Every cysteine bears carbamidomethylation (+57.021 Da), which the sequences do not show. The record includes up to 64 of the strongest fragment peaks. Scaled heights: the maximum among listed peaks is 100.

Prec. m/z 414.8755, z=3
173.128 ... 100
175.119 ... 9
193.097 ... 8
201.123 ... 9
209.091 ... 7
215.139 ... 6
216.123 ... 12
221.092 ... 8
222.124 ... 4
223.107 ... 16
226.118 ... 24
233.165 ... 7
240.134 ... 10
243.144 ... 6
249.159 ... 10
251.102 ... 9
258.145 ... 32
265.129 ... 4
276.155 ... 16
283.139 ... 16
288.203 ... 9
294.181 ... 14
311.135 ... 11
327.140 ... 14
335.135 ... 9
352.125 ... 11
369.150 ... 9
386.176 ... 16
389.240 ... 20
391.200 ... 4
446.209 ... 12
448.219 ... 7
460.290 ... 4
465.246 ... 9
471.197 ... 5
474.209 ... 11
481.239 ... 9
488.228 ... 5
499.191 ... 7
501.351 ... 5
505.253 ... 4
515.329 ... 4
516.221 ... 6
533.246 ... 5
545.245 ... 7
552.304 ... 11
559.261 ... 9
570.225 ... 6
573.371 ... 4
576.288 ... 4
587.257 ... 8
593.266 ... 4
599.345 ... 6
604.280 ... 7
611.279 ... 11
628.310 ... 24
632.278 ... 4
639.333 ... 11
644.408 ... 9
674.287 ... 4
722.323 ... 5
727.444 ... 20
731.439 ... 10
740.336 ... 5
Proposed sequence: NDRFASYIEK [99%]
Mods: none; Monoisotopic mass: 1241.6041 Da; Mass error: +0.5 ppm; Backbone bonds with an ion: 6 of 9; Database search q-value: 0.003; Neutral mass: 1241.605 Da; Peptide ends: one end was not made by the enzyme; Order not fixed by the main ion series: N1-R3, E9-K10
Ion assignments: y2-18 = 258.145, y3 = 389.240, b3 = 386.176, y2 = 276.155, y5 = 639.333, y4 = 552.304, b3-17 = 369.150, b5-17 = 587.257, b5 = 604.280, b4-17 = 516.221, b4 = 533.246, b6-17 = 674.287, a5 = 576.288, a4 = 505.253

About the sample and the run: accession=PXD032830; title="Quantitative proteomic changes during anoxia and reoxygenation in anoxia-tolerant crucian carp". Conditions of this sample: organism: Carassius carassius. The protease used was trypsin. Mass spectrometer used: Q Exactive.